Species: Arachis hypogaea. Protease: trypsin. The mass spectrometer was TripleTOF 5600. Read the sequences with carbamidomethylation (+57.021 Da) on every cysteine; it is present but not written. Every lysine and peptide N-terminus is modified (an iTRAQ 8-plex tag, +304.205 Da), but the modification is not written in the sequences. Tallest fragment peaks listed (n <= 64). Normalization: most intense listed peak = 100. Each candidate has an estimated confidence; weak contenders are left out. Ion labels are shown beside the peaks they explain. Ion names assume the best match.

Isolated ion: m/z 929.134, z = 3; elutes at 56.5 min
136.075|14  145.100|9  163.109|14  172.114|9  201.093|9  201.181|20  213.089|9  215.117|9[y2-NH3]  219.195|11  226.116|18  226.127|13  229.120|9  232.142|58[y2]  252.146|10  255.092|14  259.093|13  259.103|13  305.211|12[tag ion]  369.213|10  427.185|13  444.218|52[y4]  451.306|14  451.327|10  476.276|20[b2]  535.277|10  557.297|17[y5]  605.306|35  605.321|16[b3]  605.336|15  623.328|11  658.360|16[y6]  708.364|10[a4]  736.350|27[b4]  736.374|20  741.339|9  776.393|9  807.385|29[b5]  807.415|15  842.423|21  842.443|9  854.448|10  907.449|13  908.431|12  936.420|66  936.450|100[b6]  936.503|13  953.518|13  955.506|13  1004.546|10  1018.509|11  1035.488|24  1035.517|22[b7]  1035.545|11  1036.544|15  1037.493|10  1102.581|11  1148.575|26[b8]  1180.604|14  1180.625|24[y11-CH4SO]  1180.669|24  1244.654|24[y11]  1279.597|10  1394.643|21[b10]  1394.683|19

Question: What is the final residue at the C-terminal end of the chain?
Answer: Arginine, i.e. R.

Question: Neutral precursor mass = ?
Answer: Mass (neutral) 2784.380 Da, computed as (m/z − 1.00728) × 3.

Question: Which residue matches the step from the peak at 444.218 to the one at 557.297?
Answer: Delta = 113.079; match: leucine or isoleucine (L/I) (residue mass 113.084).

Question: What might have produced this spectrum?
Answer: GNEMAEVLMDFPQLTM(ox)TLPDGR 0.90; else GNEMAEVLM(ox)DFPQLTMTLPDGR 0.10
The doubt is over which residue is modified.